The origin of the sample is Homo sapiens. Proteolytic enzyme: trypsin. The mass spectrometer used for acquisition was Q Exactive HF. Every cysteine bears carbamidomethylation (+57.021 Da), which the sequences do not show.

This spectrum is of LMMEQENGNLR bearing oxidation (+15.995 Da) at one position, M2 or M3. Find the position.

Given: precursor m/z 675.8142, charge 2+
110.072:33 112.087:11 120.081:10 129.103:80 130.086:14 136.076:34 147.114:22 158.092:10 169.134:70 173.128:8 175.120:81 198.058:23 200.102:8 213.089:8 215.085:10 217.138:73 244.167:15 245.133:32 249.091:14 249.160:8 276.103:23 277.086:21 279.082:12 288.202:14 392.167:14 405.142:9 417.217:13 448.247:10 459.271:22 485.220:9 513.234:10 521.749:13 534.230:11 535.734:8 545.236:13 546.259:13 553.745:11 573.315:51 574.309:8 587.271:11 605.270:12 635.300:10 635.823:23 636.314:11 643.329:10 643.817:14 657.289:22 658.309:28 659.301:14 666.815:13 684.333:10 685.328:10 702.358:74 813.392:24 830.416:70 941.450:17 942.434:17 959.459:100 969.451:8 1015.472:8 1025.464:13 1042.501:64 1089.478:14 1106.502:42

The modification is placed on M3, which gives LMM(+15.99)EQENGNLR. The observation of b2 at 245.133 and y9 at 1106.502 is consistent with M3 and inconsistent with M2.

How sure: very high, 99%
Peak labels: {"175.120": "y1", "288.202": "y2", "459.271": "y4", "573.315": "y5", "702.358": "y6", "830.416": "y7", "959.459": "y8", "1106.502": "y9", "245.133": "b2", "392.167": "b3", "158.092": "y1-NH3", "685.328": "y6-NH3", "813.392": "y7-NH3", "941.450": "y8-H2O", "942.434": "y8-NH3", "1042.501": "y9-CH4SO", "1089.478": "y9-NH3", "545.236": "y9-NH3++", "217.138": "a2", "643.817": "prec-CH4SO++", "666.815": "prec-H2O++", "249.091": "int(M(+15.99)E-CO)", "277.086": "int(M(+15.99)E)", "279.082": "int(MM(+15.99))", "112.087": "Imm-R-NH3"}